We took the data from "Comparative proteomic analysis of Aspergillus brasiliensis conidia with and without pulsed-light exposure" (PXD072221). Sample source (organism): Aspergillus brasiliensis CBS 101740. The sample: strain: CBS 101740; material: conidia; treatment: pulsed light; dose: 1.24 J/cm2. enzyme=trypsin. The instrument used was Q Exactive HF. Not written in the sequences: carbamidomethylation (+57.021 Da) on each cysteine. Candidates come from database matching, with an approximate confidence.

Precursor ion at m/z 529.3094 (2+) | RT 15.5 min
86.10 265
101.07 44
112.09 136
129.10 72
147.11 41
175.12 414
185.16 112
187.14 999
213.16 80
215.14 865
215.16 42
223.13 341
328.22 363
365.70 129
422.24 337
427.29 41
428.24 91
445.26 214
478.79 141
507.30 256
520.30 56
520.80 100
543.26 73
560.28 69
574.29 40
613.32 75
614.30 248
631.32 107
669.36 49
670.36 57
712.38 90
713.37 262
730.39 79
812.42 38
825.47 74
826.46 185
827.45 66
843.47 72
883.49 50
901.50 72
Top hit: TLLVADNRR
Assignment confidence: 99%
Other contenders: -
PTMs: none
Calculated monoisotopic mass: 1056.6040 Da
Error: +0.2 ppm
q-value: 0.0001
Source protein: 40S ribosomal protein S16 (ASPBRDRAFT_144840, A0A1L9UX61)
Protein positions: 115-123
Protein's organism: Aspergillus brasiliensis
Observed mass: 1056.604 Da
Assignments: 175.12 (y1), 445.26 (y3), 560.28 (y4), 631.32 (y5), 730.39 (y6), 365.70 (y6^2), 843.47 (y7), 422.24 (y7^2), 478.79 (y8^2), 215.14 (b2), 328.22 (b3), 427.29 (b4), 883.49 (b8), 428.24 (y3-NH3), 543.26 (y4-NH3), 613.32 (y5-H2O), 614.30 (y5-NH3), 712.38 (y6-H2O), 713.37 (y6-NH3), 825.47 (y7-H2O), 826.46 (y7-NH3), 187.14 (a2), 520.30 (p-H2O^2), 520.80 (p-NH3^2), 185.16 (LV-CO internal), 213.16 (LV internal), 86.10 (Imm-L/I), 112.09 (Imm-R-NH3)